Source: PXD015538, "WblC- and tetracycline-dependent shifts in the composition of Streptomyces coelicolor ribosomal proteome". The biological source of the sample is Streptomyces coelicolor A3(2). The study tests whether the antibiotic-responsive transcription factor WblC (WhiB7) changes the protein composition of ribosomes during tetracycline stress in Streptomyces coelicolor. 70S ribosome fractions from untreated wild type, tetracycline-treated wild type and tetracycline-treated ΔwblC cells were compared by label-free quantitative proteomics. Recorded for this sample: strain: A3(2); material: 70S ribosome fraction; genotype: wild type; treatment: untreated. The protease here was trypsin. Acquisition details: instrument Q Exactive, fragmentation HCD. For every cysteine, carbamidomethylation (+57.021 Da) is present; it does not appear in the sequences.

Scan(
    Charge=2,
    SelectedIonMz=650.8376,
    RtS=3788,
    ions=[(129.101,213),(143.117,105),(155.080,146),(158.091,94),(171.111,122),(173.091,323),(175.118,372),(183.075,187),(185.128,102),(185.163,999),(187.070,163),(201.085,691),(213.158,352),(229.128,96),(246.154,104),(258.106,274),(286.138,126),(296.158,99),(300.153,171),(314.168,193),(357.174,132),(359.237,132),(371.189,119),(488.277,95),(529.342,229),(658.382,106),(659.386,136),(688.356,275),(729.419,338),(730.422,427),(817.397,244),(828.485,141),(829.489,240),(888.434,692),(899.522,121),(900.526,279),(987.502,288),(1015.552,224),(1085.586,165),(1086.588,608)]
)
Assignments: 175.12: y1, 246.15: y2, 359.24: y3, 488.28: y4, 688.36: y6, 817.40: y7, 888.43: y8, 987.50: y9, 201.09: b2, 314.17: b3, 158.09: y1-NH3, 229.13: y2-NH3, 183.08: b2-H2O, 296.16: b3-H2O, 173.09: a2, 300.15: internal VAE, 371.19: internal VAEA
First choice: EALVAEAEELAR, confident
Elemental formula: C55H93N15O21
Calculated mass: 1299.6670 Da
Precursor error: -4.9 ppm
Matched intensity: 42%
Protein: DUF349 domain-containing protein (SCO1511, Q8CK26)
Residues: 126-137
Observed mass: 1299.661 Da
Looks chimeric with: VIADAVAEGLIAR [z=2] - 213.16: b2, 529.34: y5, 658.38: y6, 729.42: y7, 828.49: y8, 899.52: y9, 1085.59: y11